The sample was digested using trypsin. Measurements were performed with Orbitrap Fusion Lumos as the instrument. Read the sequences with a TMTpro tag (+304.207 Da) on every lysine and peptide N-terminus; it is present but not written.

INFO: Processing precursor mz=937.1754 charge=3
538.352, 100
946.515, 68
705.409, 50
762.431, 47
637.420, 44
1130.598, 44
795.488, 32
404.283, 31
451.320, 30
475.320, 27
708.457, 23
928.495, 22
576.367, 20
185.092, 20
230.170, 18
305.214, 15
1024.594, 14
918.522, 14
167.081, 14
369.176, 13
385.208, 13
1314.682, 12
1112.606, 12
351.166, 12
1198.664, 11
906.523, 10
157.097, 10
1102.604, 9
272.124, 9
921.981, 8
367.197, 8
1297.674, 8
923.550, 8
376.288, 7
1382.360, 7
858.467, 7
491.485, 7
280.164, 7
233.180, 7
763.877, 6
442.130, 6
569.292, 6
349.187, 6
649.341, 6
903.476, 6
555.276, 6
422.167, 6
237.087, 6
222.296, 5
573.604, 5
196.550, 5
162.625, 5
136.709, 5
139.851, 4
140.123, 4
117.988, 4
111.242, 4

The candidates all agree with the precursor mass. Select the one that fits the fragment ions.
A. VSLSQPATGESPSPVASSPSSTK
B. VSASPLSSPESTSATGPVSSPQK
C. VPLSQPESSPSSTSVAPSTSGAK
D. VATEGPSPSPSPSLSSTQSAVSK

Select D (VATEGPSPSPSPSLSSTQSAVSK). b and y ions that find a matching peak: 2 for A, 2 for B, 2 for C and 16 for D.

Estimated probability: 0.99
Identified fragments:
mz,ion
157.097,internal PS-CO
167.081,internal PS-H2O
185.092,internal PS
272.124,internal SPS
305.214,cleaved tag
369.176,internal PSPS
376.288,a1
385.208,internal SPSL
404.283,b1
451.320,y1
475.320,b2
538.352,y2
569.292,internal PSPSLS
576.367,b3
637.420,y3
705.409,b4
708.457,y4
762.431,b5
795.488,y5
906.523,y6-NH3
918.522,a7
923.550,y6
946.515,b7
1024.594,y7
1102.604,a9
1130.598,b9
1198.664,y9
1314.682,b11